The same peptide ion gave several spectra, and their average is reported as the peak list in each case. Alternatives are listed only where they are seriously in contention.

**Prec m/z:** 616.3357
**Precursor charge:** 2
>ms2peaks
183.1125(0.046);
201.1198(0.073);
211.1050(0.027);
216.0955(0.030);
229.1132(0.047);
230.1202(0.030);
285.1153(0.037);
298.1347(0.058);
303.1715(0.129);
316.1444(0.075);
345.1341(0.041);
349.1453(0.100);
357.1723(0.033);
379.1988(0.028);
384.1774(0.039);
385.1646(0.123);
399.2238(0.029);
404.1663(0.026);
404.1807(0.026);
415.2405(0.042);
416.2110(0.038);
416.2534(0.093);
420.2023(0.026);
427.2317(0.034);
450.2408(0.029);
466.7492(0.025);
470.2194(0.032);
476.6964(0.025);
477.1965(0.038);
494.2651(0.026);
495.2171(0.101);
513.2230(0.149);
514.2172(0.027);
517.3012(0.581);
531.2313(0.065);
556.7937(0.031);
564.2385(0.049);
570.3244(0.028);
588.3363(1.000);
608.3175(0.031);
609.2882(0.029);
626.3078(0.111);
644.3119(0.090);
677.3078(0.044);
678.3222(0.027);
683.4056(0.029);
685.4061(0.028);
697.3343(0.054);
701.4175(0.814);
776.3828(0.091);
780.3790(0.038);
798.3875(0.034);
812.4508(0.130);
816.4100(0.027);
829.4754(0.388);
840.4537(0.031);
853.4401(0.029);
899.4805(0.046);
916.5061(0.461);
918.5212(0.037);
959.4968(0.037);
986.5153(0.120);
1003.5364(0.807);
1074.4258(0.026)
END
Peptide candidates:
1. EVSSQLATLGAR (99%)
PTMs: none; Elemental formula: C51H90N16O19; Theoretical neutral mass: 1230.6568 Da; Intensity explained: 80%; Backbone bonds with an ion: 8 of 11
Assigned peaks:
m/z 201.1198: a2
m/z 211.1050: b2-H2O
m/z 216.0955: int SQ
m/z 229.1132: b2
m/z 298.1347: b3-H2O
m/z 303.1715: y3
m/z 316.1444: b3
m/z 385.1646: b4-H2O
m/z 399.2238: y4-NH3
m/z 415.2405: y8++
m/z 416.2110: int SSQL
m/z 416.2534: y4
m/z 450.2408: y9-NH3++
m/z 513.2230: b5-H2O
m/z 514.2172: b5-H2O 13C
m/z 517.3012: y5
m/z 531.2313: b5
m/z 570.3244: y6-H2O
m/z 588.3363: y6
m/z 626.3078: b6-H2O
m/z 644.3119: b6
m/z 683.4056: y7-H2O
m/z 697.3343: b7-H2O
m/z 701.4175: y7
m/z 798.3875: b8-H2O
m/z 812.4508: y8-NH3
m/z 829.4754: y8
m/z 899.4805: y9-NH3
m/z 916.5061: y9
m/z 1003.5364: y10

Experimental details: Source species: Zea mays. Note that fragmentation was by CID.